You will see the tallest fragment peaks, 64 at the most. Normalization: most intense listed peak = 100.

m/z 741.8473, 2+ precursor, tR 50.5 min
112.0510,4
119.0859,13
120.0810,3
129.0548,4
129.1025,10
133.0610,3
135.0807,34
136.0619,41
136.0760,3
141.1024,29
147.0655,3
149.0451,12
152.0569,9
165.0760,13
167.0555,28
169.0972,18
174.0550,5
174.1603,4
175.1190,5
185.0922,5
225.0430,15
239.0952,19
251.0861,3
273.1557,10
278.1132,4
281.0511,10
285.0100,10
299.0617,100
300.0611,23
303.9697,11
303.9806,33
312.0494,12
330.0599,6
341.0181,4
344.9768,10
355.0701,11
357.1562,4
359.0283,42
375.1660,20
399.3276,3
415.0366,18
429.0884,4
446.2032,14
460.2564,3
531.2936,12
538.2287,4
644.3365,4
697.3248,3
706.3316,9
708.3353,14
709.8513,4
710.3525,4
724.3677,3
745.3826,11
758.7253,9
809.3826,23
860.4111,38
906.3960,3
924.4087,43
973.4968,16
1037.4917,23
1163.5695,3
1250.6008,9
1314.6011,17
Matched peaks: y8 (924.41), y8-CH4SO (860.41), a2 (141.10), y7 (809.38), y9 (1037.49), internal PSW(kyn) (375.17), b2 (169.10), y11 (1314.60), y9-CH4SO (973.50), b4 (446.20), y6 (708.34), y7-CH4SO (745.38), y12²⁺ (706.33), y11-CH4SO (1250.60), y1 (175.12), precursor-CH4SO²⁺ M+1 (710.35), y6-CH4SO (644.34), y4 (538.23), precursor-CH4SO²⁺ (709.85), internal PSW(kyn)-H2O (357.16), y10-CH4SO (1163.57), y8-H2O (906.40), y12-H2O²⁺ (697.32)
Peptide call: APSW(kyn)IDTGLSEM(ox)R
Est. probability: 0.90
Molecular formula: C62H99N17O23S; Calculated mass: 1481.6820 Da; Mass error: -1.3 ppm; Backbone bonds with an ion: 8 of 12; Protein match: Alpha-crystallin B chain (Cryab, P23927); Organism: Mus musculus; Residues whose order the peaks leave open: S3-W4, G8-L9, S10-M12

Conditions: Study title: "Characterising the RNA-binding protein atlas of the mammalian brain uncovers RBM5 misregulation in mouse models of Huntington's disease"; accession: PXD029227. Species: Mus musculus. Recorded for this sample: material: brain hemisphere dissociated cells; genotype: wild type (R6/2 littermate); treatment: not cross-linked; extract: oligo(dT) pull-down of RNA-bound peptides; method: Q Exactive HF, C18 nanoLC, DDA. Protein digestion was performed with trypsin. Note that fragmentation was by HCD.